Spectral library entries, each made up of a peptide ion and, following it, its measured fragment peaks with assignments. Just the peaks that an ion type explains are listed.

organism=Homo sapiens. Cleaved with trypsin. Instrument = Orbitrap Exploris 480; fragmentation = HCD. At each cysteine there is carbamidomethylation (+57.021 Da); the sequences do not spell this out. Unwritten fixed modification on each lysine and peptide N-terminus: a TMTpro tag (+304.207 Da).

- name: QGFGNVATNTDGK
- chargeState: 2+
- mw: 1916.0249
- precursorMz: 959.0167
1. 305.214; 363 "intact tag"
2. 433.272; 625 "b1"
3. 451.319; 205 "y1"
4. 490.294; 228 "b2"
5. 508.340; 1000 "y2"
6. 609.367; 188 "a3"
7. 623.366; 213 "y3"
8. 637.361; 342 "b3"
9. 724.415; 241 "y4"
10. 808.425; 607 "b5"
11. 838.458; 301 "y5"
12. 879.502; 195 "a6"
13. 907.494; 482 "b6"
14. 939.504; 357 "y6"
15. 950.504; 271 "p-NH3²⁺"
16. 978.530; 507 "b7"
17. 1010.543; 402 "y7"
18. 1079.581; 180 "b8"
19. 1280.679; 194 "y10"
20. 1409.695; 377 "b11"
21. 1484.759; 251 "y12"
//
Chance of being right: 0.99

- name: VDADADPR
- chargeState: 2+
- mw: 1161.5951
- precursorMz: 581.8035
1. 112.087; 14 "immonium R-NH3"
2. 158.092; 20 "y1-NH3"
3. 175.118; 190 "y1"
4. 254.160; 32 "y2-H2O"
5. 255.144; 73 "y2-NH3"
6. 272.171; 1000 "y2"
7. 305.214; 98 "intact tag"
8. 376.287; 38 "a1"
9. 404.282; 81 "b1"
10. 519.308; 98 "b2"
11. 590.345; 13 "b3"
12. 644.298; 20 "y6"
13. 705.372; 42 "b4"
14. 759.325; 12 "y7"
15. 776.409; 14 "b5"
16. 891.435; 202 "b6"
//
Chance of being right: 0.99

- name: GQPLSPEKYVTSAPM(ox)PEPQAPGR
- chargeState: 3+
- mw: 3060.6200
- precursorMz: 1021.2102
1. 175.118; 189 "y1"
2. 305.214; 262 "intact tag"
3. 312.166; 160 "y3-NH3"
4. 329.192; 348 "y3"
5. 362.235; 294 "b1"
6. 462.298; 186 "a2"
7. 490.294; 836 "b2"
8. 625.340; 1000 "y6"
9. 700.430; 472 "b4"
10. 723.432; 317 "b8²⁺"
11. 787.461; 535 "b5"
12. 804.964; 423 "b9²⁺"
13. 851.435; 492 "y8"
14. 854.498; 399 "b10²⁺"
15. 905.021; 287 "b11²⁺"
16. 939.533; 158 "b12-H2O²⁺"
17. 948.538; 153 "b12²⁺"
18. 975.048; 193 "b13-H2O²⁺"
19. 984.056; 323 "b13²⁺"
20. 999.879; 930 "p-CH4SO³⁺"
21. 1031.523; 734 "y10-CH4SO"
22. 1095.522; 315 "y10"
23. 1102.560; 151 "y11-CH4SO"
24. 1106.089; 156 "y18-CH4SO²⁺"
25. 1106.593; 246 "y18-CH4SO²⁺ isotope"
26. 1138.084; 170 "y18²⁺"
27. 1189.595; 227 "y12-CH4SO"
28. 1290.642; 341 "y13-CH4SO"
//
Chance of being right: 0.99